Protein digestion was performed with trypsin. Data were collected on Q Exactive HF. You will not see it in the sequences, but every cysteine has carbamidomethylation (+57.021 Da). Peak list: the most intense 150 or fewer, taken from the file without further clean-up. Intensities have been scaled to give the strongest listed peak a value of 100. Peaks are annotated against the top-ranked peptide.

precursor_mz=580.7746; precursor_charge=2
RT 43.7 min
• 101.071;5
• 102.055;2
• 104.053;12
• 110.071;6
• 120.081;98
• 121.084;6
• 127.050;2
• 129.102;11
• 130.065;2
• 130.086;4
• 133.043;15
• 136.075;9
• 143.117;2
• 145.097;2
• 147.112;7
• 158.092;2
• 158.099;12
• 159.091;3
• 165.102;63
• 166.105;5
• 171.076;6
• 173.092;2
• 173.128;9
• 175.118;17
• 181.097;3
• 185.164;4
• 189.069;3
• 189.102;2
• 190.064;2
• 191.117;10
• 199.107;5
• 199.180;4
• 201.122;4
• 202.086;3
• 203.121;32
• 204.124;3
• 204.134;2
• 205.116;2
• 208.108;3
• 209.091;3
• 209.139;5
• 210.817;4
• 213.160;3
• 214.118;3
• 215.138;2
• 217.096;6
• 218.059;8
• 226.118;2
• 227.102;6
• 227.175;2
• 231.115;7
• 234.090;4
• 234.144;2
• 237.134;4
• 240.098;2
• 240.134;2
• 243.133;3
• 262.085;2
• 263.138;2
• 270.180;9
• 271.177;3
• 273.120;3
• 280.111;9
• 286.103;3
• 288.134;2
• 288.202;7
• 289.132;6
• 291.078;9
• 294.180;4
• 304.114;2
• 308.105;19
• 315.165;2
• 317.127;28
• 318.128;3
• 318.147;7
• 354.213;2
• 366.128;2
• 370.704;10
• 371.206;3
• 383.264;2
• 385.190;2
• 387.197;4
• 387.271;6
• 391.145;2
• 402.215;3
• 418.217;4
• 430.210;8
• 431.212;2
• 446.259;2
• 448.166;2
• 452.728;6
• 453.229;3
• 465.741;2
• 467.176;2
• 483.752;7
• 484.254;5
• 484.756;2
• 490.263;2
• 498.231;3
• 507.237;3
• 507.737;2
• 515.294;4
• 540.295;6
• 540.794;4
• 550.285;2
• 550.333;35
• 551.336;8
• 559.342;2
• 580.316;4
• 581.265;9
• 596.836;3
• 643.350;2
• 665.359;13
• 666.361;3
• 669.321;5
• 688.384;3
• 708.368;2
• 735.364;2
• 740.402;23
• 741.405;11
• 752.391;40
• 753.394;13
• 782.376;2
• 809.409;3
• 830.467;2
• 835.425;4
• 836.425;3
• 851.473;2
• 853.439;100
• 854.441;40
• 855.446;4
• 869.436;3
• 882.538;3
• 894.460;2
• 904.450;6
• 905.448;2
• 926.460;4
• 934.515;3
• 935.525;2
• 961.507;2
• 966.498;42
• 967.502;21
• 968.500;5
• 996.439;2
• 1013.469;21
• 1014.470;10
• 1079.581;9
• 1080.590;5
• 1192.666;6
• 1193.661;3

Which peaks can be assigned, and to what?
* 175.118 = y1
* 288.202 = y2
* 387.271 = y3
* 550.333 = y4
* 665.359 = y5
* 752.391 = y6
* 853.439 = y7
* 1013.469 = y8
* 507.237 = y8++
* 308.105 = b2
* 158.092 = y1-NH3
* 271.177 = y2-NH3
* 735.364 = y6-NH3
* 835.425 = y7-H2O
* 418.217 = y7-H2O++
* 996.439 = y8-NH3
* 498.231 = y8-H2O++
* 391.145 = b3-H2O
* 280.111 = a2
* 185.164 = internal VL-CO
* 213.160 = internal VL
* 234.090 = internal CT-CO
* 262.085 = internal CT
* 263.138 = internal YV
* 286.103 = internal TSD-H2O
* 304.114 = internal TSD
* 366.128 = internal SDY
* 467.176 = internal TSDY
* 120.081 = F immonium
* 133.043 = C(cam) immonium
* 136.075 = Y immonium
* 121.084 = F immonium isotope
* 507.737 = y8++ isotope
* 551.336 = y4 isotope
* 666.361 = y5 isotope
* 753.394 = y6 isotope
* 836.425 = y7-H2O isotope
* 854.441 = y7 isotope
* 855.446 = y7 2nd isotope
* 1014.470 = y8 isotope

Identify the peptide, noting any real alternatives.
FCTSDYVLR [0.99]

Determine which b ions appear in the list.
b2.

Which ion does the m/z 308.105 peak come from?
m/z 308.105 is labelled b2, which refers to the first 2 residues (FC), charge 1+.